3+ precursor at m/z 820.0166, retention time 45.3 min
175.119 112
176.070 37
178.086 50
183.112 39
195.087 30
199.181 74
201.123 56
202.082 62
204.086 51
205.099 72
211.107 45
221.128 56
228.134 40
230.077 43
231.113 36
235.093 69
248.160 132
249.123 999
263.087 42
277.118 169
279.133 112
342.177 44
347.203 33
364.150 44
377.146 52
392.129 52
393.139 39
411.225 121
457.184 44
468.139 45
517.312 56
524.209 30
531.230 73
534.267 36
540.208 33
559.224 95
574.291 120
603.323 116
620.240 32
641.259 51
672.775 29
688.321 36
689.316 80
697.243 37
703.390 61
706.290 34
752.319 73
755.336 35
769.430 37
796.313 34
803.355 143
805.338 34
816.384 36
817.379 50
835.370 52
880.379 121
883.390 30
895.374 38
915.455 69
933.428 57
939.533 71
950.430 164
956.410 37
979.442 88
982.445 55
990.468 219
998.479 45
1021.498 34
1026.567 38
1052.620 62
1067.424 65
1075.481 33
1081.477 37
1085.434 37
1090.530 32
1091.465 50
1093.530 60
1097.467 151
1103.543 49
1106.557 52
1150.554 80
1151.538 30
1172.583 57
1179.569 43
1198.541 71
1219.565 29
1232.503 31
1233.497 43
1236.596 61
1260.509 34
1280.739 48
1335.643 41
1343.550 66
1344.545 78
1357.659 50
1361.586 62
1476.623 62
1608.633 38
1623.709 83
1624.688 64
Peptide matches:
- (+26)-SYSNYGHFDYTFFNDYYTK | 80%
Measured neutral mass: 2457.028 Da
Fragment ions:
248.160,y2
249.123,a2
277.118,b2
279.133,y4-NH3++
364.150,b3
377.146,int. FND
393.139,int. NDY
411.225,y3
457.184,int. GHFD
540.208,b9-H2O++
574.291,y4
641.259,b5
672.775,b11-NH3++
689.316,y5
803.355,y6
950.430,y7
1091.465,y17++
1198.541,y9
1232.503,a10
1233.497,a10 isotope
1260.509,b10
1343.550,b11-H2O
1344.545,b11-H2O isotope
1361.586,y10
1476.623,y11
1623.709,y12

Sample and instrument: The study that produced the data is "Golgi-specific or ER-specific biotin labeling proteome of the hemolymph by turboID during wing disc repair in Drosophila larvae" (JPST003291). The sample was prepared from Drosophila melanogaster. Recorded for this sample: material: larval hemolymph; genotype: fat body Mgat2-V5-TurboID (Golgi-targeted); treatment: wing disc ablation. Cleaved with trypsin. Instrument = Q Exactive; fragmentation = HCD.